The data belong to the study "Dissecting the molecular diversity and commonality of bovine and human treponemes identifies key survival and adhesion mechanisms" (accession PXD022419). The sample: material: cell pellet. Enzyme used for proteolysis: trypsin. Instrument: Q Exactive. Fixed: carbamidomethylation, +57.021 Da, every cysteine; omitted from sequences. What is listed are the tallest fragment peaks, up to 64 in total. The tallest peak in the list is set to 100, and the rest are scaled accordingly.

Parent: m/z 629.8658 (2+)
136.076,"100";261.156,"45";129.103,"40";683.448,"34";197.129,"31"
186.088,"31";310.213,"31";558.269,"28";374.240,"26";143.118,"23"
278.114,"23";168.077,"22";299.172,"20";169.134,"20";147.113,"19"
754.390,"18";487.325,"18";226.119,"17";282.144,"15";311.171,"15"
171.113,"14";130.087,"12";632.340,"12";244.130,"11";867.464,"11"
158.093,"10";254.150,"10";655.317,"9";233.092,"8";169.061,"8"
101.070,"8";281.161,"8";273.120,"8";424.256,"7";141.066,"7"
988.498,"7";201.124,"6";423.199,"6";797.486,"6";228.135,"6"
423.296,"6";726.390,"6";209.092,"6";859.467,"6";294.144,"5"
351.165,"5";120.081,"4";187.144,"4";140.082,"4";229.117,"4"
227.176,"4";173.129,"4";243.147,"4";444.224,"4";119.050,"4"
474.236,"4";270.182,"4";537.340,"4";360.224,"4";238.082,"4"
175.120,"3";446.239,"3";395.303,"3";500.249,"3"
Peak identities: 136.08 = immonium Y, 261.16 = y2, 129.10 = y1-H2O, 683.45 = y6, 197.13 = int. PV, 186.09 = b2, 310.21 = int. PVI, 558.27 = b5-H2O, 374.24 = y3, 278.11 = int. YN, 168.08 = b2-H2O, 299.17 = b3, 169.13 = int. PV-CO, 147.11 = y1, 754.39 = b7-H2O, 487.33 = y4, 282.14 = b3-NH3, 311.17 = int. NPV, 130.09 = y1-NH3, 244.13 = y2-NH3, 158.09 = a2, 655.32 = b6-H2O, 169.06 = b2-NH3, 101.07 = a1, 281.16 = b3-H2O, 424.26 = int. NPVI, 797.49 = y7, 228.14 = int. LN, 423.30 = int. PVIL, 227.18 = int. IL, 243.15 = y2-H2O, 444.22 = b4-H2O, 474.24 = int. YNPV, 537.34 = int. PVILN
What it could be: {"QGIYNPVILNK": 0.99}
Formula: C58H95N15O16; Calculated mass: 1257.7081 Da; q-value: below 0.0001; Source protein: Methyl-accepting transducer domain-containing protein (HMPREF9195_01856, A0AA87NRM8); Neutral mass: 1257.717 Da; Order not fixed by the main ion series: Q1-G2, P6-V7
Probable second peptide in the scan: GLVENLSNAVNK, 2+, precursor 629.34. Ions: 171.11 = b2, 270.18 = b3, 360.22 = y3, 632.34 = y6, 859.47 = y8